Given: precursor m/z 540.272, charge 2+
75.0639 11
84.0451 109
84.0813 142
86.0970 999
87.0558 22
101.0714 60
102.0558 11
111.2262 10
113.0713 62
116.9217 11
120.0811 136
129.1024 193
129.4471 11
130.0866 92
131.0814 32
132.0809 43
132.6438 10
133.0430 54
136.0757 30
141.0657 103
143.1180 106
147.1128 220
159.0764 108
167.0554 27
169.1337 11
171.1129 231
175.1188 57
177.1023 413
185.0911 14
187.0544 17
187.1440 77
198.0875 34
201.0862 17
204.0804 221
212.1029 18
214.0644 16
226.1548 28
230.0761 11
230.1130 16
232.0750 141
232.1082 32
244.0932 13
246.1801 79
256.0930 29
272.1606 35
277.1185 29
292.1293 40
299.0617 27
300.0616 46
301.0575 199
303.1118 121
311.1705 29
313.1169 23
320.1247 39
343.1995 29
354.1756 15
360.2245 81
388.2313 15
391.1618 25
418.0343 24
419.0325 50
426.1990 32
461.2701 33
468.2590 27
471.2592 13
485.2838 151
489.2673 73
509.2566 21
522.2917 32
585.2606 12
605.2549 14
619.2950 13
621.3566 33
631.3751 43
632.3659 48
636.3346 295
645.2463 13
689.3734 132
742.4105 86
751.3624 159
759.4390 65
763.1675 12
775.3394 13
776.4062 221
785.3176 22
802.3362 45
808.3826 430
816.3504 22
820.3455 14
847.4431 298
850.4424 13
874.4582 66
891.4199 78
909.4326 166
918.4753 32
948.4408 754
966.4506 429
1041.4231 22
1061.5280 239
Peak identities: 86.0970 is imm(L/I), 948.4408 is y9-H2O, 808.3826 is y7, 966.4506 is y9, 636.3346 is y5, 171.1129 is b2, 147.1128 is y1, 129.1024 is y1-H2O, 909.4326 is y8, 751.3624 is y6, 84.0813 is imm(K-NH3), 120.0811 is imm(F), 84.0451 is imm(E-H2O), 159.0764 is internal GT, 143.1180 is a2, 141.0657 is internal GT-H2O, 130.0866 is y1-NH3, 360.2245 is y3, 246.1801 is y2, 891.4199 is y8-H2O, 489.2673 is y4, 320.1247 is internal GDF, 272.1606 is b3, 131.0814 is internal GT-CO, 426.1990 is b5-H2O, 277.1185 is internal FE, 311.1705 is b4-H2O, 343.1995 is y3-NH3, 391.1618 is internal FEN, 816.3504 is b8-H2O, 87.0558 is imm(N), 244.0932 is internal EN, 471.2592 is y4-H2O, 102.0558 is imm(E)
Putative peptide: LGTGDFENVK - 0.99
Chemical formula: C47H74N12O17 | Calculated monoisotopic mass: 1078.5295 Da | Intensity explained: 59% | Protein match: T9SS sorting signal type C domain-containing protein (SAMN05444388_1341, A0A1M5WDX0) | Residues: 377-386 | Precursor neutral mass: 1078.529 Da | Cleavage: one end was not made by the enzyme

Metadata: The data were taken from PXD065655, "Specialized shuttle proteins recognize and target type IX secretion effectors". Species of origin: Flavobacterium johnsoniae. Experimental condition: strain: CJ1827 (streptomycin-resistant derivative of ATCC 17061); material: cell lysate; medium: Casitone Yeast Extract (CYE); extract: anti-GFP co-immunoprecipitation after DSSO cross-linking. Proteolytic enzyme: trypsin. Instrument | Q Exactive Plus. Where isotope peaks gave a fragment's charge, it was converted to its singly charged m/z.